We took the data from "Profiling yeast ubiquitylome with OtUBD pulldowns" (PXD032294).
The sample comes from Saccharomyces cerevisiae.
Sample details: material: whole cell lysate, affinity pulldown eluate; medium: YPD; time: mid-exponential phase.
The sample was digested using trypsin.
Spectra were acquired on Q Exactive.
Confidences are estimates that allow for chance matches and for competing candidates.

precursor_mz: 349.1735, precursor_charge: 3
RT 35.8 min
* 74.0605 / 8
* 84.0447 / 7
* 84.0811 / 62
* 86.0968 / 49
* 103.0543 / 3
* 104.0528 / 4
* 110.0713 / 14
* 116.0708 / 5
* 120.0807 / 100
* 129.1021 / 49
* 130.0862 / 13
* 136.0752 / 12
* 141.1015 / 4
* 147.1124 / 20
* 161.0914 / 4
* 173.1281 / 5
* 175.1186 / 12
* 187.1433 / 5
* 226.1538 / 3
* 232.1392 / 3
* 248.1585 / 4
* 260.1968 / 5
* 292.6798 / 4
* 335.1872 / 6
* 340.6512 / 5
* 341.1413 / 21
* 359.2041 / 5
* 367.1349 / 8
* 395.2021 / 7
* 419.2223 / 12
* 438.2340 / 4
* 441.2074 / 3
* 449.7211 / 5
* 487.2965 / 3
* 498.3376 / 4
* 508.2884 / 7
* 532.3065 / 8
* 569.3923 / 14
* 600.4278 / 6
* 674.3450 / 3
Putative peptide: FDNHIGNTK
Chance of being right: 0.99
Mods: none; Molecular formula: C45H68N14O15; Calculated mass: 1044.4989 Da; Precursor mass error: -0.2 ppm; Matched intensity: 70%; Cleavages seen: 6 of 8; Taxon: Saccharomyces cerevisiae; Neutral mass: 1044.499 Da
Annotation:
imm F	120.08
imm K-NH3	84.08
imm L/I	86.10
y1-H2O	129.10
y1	147.11
imm H	110.07
y1-NH3	130.09
y4	419.22
y5	532.31
internal-DNH	367.13
y1^2+	74.06
y6^2+	335.19
y8^2+	449.72
y2-NH3^2+	116.07
y2	248.16